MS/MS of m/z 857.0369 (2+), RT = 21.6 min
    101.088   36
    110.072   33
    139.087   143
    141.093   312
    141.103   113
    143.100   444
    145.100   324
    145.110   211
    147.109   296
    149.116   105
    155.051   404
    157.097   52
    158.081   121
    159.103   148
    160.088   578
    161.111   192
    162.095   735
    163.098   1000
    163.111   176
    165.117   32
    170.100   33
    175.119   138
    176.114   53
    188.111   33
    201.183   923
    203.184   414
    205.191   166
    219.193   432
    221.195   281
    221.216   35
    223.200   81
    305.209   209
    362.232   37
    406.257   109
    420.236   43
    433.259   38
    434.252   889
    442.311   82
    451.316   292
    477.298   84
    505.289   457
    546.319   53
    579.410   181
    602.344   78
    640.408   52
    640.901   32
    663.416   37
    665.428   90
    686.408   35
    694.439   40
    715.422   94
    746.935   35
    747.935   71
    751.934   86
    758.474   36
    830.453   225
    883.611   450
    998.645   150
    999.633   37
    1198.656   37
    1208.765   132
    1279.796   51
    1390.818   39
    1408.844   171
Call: [iTRAQ8plex]-EAPIDK[iTRAQ8plex]K[iTRAQ8plex] (prob. 99%)
Elemental formula: C56[13C]21H133N18[15N]3O21
Theoretical neutral mass: 1712.0600 Da
Intensity explained: 26%
Cleavages seen: 6 of 6
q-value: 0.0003
Fragment assignments: 451.32 (y1); 883.61 (y2); 998.65 (y3); 1208.77 (y5); 1279.80 (y6); 640.41 (y6++); 434.25 (b1); 505.29 (b2); 602.34 (b3); 715.42 (b4); 830.45 (b5); 406.26 (a1); 477.30 (a2); 305.21 (tag ion)

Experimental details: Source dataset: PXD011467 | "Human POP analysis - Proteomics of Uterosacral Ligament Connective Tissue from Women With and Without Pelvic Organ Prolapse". The sample comes from Homo sapiens. Conditions of this sample: material: uterosacral ligament connective tissue. Protease: trypsin. Acquisition was done on Q Exactive.